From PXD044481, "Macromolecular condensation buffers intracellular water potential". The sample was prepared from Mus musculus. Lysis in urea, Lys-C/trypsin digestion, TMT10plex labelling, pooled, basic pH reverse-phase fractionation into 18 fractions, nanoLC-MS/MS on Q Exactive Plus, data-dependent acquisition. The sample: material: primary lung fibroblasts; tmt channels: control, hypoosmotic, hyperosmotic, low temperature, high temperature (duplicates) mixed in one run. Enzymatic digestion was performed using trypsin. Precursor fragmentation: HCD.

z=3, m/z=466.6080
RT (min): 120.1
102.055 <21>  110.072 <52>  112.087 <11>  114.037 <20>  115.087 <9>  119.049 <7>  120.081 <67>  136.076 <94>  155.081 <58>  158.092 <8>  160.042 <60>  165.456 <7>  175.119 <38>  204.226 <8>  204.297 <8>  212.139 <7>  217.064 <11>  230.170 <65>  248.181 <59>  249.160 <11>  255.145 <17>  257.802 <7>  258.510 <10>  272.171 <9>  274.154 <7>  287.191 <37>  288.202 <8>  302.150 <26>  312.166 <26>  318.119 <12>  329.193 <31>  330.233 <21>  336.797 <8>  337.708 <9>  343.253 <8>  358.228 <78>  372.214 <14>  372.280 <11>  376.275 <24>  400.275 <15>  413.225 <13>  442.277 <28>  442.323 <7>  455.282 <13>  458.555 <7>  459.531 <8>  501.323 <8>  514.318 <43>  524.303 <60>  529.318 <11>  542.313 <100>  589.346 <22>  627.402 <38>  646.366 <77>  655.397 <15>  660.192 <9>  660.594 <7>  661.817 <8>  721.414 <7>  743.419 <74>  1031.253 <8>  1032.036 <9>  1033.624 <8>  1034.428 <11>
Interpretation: (+229.16)-GAPSLPGFLGPR
Assignment confidence: 99%
Monoisotopic mass: 1396.8030 Da | Precursor error: -0.6 ppm | Intensity explained: 61% | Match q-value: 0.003 | Protein: Leucine zipper putative tumor suppressor 2 (Lzts2, Q91YU6) | Order taken from the database: none
Marked peaks:
| m/z | ion |
|---|---|
| 112.087 | imm(R-17) |
| 120.081 | imm(F) |
| 155.081 | internal PG |
| 158.092 | y1-17 |
| 175.119 | y1 |
| 230.170 | intact tag |
| 255.145 | y2-17 |
| 272.171 | y2 |
| 287.191 | b1 |
| 302.150 | internal PGF |
| 312.166 | y3-17 |
| 329.193 | y3 |
| 330.233 | a2 |
| 358.228 | b2 |
| 372.214 | y7^2+ |
| 442.277 | y4 |
| 455.282 | b3 |
| 514.318 | a4 |
| 524.303 | b4-18 |
| 542.313 | b4 |
| 589.346 | y5 |
| 627.402 | a5 |
| 646.366 | y6 |
| 655.397 | b5 |
| 743.419 | y7 |